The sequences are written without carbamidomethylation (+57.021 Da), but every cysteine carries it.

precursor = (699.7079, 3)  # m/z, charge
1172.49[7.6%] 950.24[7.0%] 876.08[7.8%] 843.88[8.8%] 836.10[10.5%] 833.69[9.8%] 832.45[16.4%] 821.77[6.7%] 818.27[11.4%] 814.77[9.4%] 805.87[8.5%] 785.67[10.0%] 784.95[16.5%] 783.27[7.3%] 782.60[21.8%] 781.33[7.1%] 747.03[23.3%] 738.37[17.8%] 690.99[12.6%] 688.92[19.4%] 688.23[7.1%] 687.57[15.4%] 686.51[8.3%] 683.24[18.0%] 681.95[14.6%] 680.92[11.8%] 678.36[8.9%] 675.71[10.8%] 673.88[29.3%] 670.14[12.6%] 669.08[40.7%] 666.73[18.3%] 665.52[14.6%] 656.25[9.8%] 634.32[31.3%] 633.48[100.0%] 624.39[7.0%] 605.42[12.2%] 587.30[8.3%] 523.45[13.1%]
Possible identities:
1. VYSLAAVGAPPM[Oxidation]SVPHLDTR (confidence 90%)
Calculated monoisotopic mass: 2096.0725 Da; Precursor mass error: +14.0 ppm; Explained intensity: 41%; Bond coverage: 6 of 19
Fragment annotation:
1172.49[7.6%](?) 950.24[7.0%](?) 876.08[7.8%](?) 843.88[8.8%](?) 836.10[10.5%](?) 833.69[9.8%](?) 832.45[16.4%](b9) 821.77[6.7%](?) 818.27[11.4%](y16²⁺) 814.77[9.4%](?) 805.87[8.5%](?) 785.67[10.0%](?) 784.95[16.5%](?) 783.27[7.3%](?) 782.60[21.8%](y15²⁺) 781.33[7.1%](?) 747.03[23.3%](y14²⁺) 738.37[17.8%](y6) 690.99[12.6%](?) 688.92[19.4%](?) 688.23[7.1%](y13-H2O²⁺) 687.57[15.4%](?) 686.51[8.3%](?) 683.24[18.0%](?) 681.95[14.6%](?) 680.92[11.8%](?) 678.36[8.9%](?) 675.71[10.8%](?) 673.88[29.3%](?) 670.14[12.6%](?) 669.08[40.7%](y12²⁺) 666.73[18.3%](?) 665.52[14.6%](?) 656.25[9.8%](?) 634.32[31.3%](?) 633.48[100.0%](y11²⁺) 624.39[7.0%](?) 605.42[12.2%](b6) 587.30[8.3%](b12²⁺ or b6-H2O) 523.45[13.1%](?)

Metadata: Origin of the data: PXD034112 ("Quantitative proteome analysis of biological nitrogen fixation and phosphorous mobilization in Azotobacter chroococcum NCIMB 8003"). Recorded for this sample: organism: Azotobacter chroococcum; strain: NCIMB 8003; material: cells. Protein digestion was performed with trypsin. Fragmentation by CID; spectra measured on Orbitrap Fusion. MS2 resolution: low (0.5 m/z tolerance).